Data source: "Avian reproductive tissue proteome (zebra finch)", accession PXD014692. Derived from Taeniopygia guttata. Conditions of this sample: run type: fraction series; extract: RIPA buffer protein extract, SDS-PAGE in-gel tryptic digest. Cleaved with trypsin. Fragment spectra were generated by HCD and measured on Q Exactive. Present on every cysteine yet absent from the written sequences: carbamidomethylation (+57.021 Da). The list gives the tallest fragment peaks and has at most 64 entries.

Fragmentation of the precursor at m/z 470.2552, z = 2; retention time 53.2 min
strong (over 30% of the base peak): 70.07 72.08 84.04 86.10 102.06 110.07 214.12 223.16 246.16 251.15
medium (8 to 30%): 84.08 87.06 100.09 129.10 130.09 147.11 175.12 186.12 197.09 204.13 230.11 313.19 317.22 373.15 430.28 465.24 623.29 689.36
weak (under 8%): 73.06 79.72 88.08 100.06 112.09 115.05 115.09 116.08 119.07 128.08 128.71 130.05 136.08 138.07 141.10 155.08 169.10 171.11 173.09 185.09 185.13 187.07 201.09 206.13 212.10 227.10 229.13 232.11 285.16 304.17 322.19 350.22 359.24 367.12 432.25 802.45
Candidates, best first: {"HLAWDLGK": 0.99}
Mods: none
Chemical formula: C44H66N12O11
Calculated mass: 938.4974 Da
Matched intensity: 46%
Bond coverage: 7 of 7
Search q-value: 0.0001
From protein: Succinate dehydrogenase cytochrome b560 subunit, mitochondrial (SDHC, A0A674HU85)
Location: 555-562
Organism: Taeniopygia guttata
Measured neutral mass: 938.496 Da
Order not fixed by the main ion series: none
Ions assigned:
110.07 → imm(H)
86.10 → imm(L/I)
251.15 → b2
223.16 → a2
84.08 → imm(K-NH3)
129.10 → y1-H2O
204.13 → y2
317.22 → y3
186.12 → y2-H2O
147.11 → y1
623.29 → b5
689.36 → y6
130.09 → y1-NH3
373.15 → internal AWD
802.45 → y7
304.17 → b3-H2O
432.25 → y4
322.19 → b3